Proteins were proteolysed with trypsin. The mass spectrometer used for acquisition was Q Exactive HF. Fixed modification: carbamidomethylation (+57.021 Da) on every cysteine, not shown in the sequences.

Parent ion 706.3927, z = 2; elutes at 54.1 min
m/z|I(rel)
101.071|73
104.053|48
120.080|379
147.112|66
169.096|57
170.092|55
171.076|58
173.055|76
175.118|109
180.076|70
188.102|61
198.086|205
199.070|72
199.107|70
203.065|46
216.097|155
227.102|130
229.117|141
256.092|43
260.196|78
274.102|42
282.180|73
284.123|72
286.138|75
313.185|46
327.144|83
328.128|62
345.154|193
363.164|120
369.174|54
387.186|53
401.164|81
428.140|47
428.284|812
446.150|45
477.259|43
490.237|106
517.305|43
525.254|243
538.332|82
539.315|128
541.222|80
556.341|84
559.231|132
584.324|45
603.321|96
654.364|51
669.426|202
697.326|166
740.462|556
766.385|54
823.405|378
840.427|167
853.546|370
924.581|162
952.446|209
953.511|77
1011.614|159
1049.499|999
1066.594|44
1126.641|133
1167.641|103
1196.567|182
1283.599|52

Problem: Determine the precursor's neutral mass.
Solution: Subtract 1.00728 from the m/z and multiply the result by 2: 1410.771 Da.

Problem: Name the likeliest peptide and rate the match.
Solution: GDLDSAIALQPALK
Match confidence: firm, 99%
Also possible: n/a

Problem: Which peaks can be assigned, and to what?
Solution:
| m/z | ion |
|---|---|
| 428.284 | y4 |
| 740.462 | y7 |
| 853.546 | y8 |
| 669.426 | y6 |
| 924.581 | y9 |
| 1011.614 | y10 |
| 1126.641 | y11 |
| 559.231 | b6 |
| 539.315 | y5-NH3 |
| 556.341 | y5 |
| 401.164 | b4 |
| 541.222 | b6-H2O |
| 260.196 | y2 |
| 173.055 | b2 |
| 286.138 | b3 |
| 101.071 | Imm-Q |
| 282.180 | internal PAL |
| 147.112 | y1 |
| 387.186 | internal LDSA |
| 313.185 | internal ALQ |
| 256.092 | internal DSA-H2O |
| 274.102 | internal DSA |

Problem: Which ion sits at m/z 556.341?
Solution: The peak at m/z 556.341 comes from y5, that is, the last 5 residues (QPALK), charge 1+.

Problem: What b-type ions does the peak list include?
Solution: b2, b3, b4 and b6.

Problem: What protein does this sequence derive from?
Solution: Superoxide dismutase (LOC116292528, A0A6P8HSS1, Actinia tenebrosa), residues 78 to 91.